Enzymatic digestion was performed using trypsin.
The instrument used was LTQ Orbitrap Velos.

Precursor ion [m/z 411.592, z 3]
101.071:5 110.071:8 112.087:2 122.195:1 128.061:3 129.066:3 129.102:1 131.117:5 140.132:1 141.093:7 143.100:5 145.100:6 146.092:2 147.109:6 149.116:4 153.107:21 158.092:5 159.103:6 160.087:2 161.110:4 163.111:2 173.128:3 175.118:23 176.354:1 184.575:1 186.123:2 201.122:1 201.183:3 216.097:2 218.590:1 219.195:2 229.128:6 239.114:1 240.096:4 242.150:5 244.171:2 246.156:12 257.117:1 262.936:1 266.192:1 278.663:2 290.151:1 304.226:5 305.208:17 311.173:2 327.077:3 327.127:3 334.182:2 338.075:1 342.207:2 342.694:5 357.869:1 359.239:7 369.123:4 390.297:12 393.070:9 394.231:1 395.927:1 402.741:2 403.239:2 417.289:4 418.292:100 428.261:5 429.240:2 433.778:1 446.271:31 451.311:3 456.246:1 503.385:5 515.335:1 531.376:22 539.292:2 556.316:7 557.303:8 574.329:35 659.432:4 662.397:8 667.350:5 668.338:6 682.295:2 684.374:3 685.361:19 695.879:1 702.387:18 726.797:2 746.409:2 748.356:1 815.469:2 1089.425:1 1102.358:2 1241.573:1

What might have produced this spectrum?
(itraq8)-LLQQSLAR (99%)

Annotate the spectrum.
101.071 is Imm-Q | 112.087 is Imm-R-NH3 | 158.092 is y1-NH3 | 173.128 is int(SL-CO) | 175.118 is y1 | 201.122 is int(SL) | 216.097 is int(QS) | 229.128 is y2-NH3 | 242.150 is int(LQ) | 246.156 is y2 | 278.663 is y5-H2O 2+ | 342.694 is y6-H2O 2+ | 359.239 is y3 | 390.297 is a1 | 418.292 is b1 | 428.261 is y4-H2O | 429.240 is y4-NH3 | 446.271 is y4 | 503.385 is a2 | 531.376 is b2 | 556.316 is y5-H2O | 557.303 is y5-NH3 | 574.329 is y5 | 659.432 is b3 | 684.374 is y6-H2O | 685.361 is y6-NH3 | 702.387 is y6 | 815.469 is y7

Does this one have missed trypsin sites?
Missed sites: 0.

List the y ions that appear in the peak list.
y1, y2, y3, y4, y5, y6 and y7.

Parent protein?
Uncharacterized protein (PHATRDRAFT_49301, B7GA54), residues 8 to 15.